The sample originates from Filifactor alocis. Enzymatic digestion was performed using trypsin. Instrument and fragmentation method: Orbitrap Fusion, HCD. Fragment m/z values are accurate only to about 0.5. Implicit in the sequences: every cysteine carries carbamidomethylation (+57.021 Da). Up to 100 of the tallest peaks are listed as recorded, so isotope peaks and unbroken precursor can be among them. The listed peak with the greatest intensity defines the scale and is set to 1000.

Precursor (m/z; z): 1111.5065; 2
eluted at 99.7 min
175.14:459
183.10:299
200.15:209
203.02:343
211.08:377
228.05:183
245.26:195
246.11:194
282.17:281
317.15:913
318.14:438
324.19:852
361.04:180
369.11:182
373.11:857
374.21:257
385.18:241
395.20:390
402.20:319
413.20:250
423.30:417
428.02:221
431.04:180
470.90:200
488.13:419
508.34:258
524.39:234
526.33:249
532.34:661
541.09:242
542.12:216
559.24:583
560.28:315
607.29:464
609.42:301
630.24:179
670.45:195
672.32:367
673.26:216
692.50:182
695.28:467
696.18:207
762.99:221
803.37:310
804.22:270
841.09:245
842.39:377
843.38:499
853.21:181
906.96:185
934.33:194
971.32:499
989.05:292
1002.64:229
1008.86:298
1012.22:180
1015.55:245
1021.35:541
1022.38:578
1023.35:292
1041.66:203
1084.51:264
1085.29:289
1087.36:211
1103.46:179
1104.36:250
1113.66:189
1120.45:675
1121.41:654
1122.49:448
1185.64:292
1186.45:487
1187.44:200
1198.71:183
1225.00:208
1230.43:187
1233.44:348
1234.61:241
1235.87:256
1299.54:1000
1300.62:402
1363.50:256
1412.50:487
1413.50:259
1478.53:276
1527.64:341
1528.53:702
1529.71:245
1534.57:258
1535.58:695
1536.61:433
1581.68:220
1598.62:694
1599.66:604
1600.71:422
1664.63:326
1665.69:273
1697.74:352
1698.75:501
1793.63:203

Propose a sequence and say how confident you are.
1) AMNLEEGDEIVSMMIADPEK, probability 0.99

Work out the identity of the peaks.
* 317.15 = b3
* 373.11 = y3
* 1120.45 = y10
* 559.24 = y5 or b5
* 1021.35 = y9
* 971.32 = b9-18
* 175.14 = a2
* 488.13 = y4
* 672.32 = y6
* 1233.44 = y11
* 203.02 = b2
* 402.20 = a4
* 803.37 = y7
* 1084.51 = b10-18
* 1534.57 = y14
* 374.21 = y3+i
* 413.20 = b4-17
* 1234.61 = y11+i
* 934.33 = y8

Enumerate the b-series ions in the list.
b2 and b3.